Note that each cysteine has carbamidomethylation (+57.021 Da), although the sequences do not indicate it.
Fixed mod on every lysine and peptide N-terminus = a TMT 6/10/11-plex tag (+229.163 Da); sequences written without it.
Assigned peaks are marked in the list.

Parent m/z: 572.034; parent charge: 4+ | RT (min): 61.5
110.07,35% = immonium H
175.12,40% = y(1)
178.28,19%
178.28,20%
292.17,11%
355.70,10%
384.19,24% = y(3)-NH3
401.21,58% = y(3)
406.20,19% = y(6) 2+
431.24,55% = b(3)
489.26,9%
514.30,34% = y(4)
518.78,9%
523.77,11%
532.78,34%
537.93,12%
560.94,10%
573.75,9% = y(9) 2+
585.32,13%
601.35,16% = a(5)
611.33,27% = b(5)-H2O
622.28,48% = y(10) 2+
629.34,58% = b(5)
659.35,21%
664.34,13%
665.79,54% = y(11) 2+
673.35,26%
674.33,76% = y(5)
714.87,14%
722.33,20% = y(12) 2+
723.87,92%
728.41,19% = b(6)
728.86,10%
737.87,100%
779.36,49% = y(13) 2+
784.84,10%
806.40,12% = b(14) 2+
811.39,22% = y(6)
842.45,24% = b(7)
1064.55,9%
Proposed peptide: SGGPTVNLSPPSEHCIPER with a sodium ion in place of a proton (+21.982 Da); the site is not settled
Estimated probability: 90%
Protein: Prothrombin (F2, A0A8C0SEK6)

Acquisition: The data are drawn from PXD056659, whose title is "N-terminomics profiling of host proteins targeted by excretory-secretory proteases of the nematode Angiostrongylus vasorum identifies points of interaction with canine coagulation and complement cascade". The study covers Canis lupus familiaris and Angiostrongylus vasorum. The sample: material: plasma (citrate); health: healthy; tmt channels: Angiostrongylus vasorum ESP-treated and PBS control, 5 dogs each; extract: post-polymer N-terminal peptides (TAILS). The sample was digested using trypsin. Instrument used: Orbitrap Fusion Lumos. Fragmentation used: HCD.